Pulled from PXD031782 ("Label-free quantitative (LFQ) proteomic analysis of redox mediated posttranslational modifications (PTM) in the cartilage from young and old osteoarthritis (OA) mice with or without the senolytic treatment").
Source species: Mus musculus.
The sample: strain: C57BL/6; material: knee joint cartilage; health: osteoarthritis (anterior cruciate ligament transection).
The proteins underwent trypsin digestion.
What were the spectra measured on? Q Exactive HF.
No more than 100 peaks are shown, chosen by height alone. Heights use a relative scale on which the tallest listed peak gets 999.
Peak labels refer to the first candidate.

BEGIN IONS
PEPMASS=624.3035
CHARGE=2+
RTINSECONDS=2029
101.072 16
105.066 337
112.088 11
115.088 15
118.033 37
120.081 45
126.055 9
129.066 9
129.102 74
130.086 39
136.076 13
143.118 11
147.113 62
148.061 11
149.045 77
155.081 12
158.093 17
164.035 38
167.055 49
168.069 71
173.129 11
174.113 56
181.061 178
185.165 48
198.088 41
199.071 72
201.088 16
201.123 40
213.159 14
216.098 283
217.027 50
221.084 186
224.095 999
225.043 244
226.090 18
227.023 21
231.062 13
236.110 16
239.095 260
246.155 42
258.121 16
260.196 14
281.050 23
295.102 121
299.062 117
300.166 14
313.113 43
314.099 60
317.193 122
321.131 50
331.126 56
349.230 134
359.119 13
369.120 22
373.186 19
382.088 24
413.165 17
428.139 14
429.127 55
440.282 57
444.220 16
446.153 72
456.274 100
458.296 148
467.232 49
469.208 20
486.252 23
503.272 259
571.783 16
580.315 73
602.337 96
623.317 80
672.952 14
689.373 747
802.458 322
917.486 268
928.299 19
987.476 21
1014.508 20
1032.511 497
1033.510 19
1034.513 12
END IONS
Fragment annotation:
101.072  immonium Q
112.088  immonium R-NH3
158.093  y1-NH3+
173.129  internal IS-CO
198.088  b2-H2O+
199.071  b2-NH3+
201.123  internal IS
216.098  b2+
231.062  internal DD
246.155  y2+
258.121  internal WA
300.166  y3-NH3+
313.113  b3-H2O+
314.099  b3-NH3+
317.193  y3+
331.126  b3+
359.119  internal QDD
373.186  internal SVW
428.139  b4-H2O+
429.127  b4-NH3+
446.153  b4+
486.252  y4-NH3+
503.272  y4+
571.783  y10-H2O++
602.337  y5+
689.373  y6+
802.458  y7+
917.486  y8+
1014.508  y9-H2O+
1032.511  y9+
1033.510  y9+ isotope
1034.513  y9+ 2nd isotope
Likeliest peptide: SQDDISVWAAR
Confidence: confident, 99%
Lower-ranked matches: nothing close
Modifications: none; Molecular formula: C53H82N16O19; Precursor error: -1.4 ppm; Explained intensity: 44%; Protein match: Matrilin-4 (Matn4, O89029); Location: 504-514; Neutral mass: 1246.592 Da; Order not shown by the fragments: S1-Q2, A10-R11